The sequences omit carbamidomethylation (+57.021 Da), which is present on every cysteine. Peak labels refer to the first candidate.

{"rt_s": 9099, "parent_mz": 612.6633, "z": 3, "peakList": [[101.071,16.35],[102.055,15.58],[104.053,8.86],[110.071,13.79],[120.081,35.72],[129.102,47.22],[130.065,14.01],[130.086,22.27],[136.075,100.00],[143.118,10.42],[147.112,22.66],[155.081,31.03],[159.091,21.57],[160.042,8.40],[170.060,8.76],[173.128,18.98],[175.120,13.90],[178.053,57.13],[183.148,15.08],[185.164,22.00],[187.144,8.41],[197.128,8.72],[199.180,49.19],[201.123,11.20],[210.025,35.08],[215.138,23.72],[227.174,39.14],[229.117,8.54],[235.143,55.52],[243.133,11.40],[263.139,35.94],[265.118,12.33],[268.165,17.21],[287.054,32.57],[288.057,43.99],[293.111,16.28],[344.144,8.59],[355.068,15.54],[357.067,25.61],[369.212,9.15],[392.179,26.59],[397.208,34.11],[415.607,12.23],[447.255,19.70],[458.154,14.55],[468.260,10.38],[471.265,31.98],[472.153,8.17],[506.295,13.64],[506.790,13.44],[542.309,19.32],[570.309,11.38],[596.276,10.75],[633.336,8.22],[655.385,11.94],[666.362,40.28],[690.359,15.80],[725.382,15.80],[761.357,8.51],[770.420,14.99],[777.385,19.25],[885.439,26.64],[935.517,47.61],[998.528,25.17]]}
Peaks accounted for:
ion	m/z
Imm-E	102.055
y1-H2O	129.102
y1-NH3	130.086
Imm-Y	136.075
y1	147.112
a2	235.143
b2	263.139
internal IPG	268.165
b3	392.179
internal EIPG	397.208
y8^2	468.260
y12^2	666.362
y6	725.382
y8	935.517
Putative peptide: VYEIPGLEPITYEGKK 0.90
PTMs: none | Error: -2.0 ppm | Matched intensity: 34% | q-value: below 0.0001 | Protein: Large ribosomal subunit protein mL37 (Mrpl37, Q921S7) | Organism: Mus musculus | Precursor neutral mass: 1834.968 Da

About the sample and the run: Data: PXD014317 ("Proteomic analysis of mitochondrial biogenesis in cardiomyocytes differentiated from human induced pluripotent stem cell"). Species listed for the study: Homo sapiens and Mus musculus. Experimental condition: material: heart; time: adult (90 days); extract: mitochondria-enriched protein extract. The proteins underwent trypsin digestion. Analysis was carried out on Q Exactive.